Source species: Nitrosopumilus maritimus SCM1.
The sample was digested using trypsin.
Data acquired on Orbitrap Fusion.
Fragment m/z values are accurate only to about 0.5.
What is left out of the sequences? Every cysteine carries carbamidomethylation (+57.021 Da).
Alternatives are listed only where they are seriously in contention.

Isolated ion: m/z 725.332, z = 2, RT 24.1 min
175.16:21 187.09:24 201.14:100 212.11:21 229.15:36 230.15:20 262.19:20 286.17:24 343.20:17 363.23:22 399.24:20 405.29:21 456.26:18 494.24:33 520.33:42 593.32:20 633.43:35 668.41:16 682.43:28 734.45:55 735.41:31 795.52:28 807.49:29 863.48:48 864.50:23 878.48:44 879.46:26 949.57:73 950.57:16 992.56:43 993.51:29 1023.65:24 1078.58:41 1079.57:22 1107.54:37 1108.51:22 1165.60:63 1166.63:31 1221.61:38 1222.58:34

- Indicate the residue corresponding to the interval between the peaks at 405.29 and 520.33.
  Spacing 115.04 -> aspartate (D), residue mass 115.03.

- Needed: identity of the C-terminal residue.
  Arginine (R)

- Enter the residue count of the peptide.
  12 residues in total.

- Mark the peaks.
  - 175.16: y1
- 405.29: y3
- 520.33: y4
- 633.43: y5
- 734.45: y6
- 863.48: y7
- 992.56: y8
- 1107.54: y9
- 1221.61: y10
- 229.15: b2
- 343.20: b3
- 212.11: b2-17
- 201.14: a2
- 735.41: y6 isotope
- 864.50: y7 isotope
- 993.51: y8 isotope
- 1108.51: y9 isotope
- 1222.58: y10 isotope

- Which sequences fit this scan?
  * DLNDEETIDMVR, 99%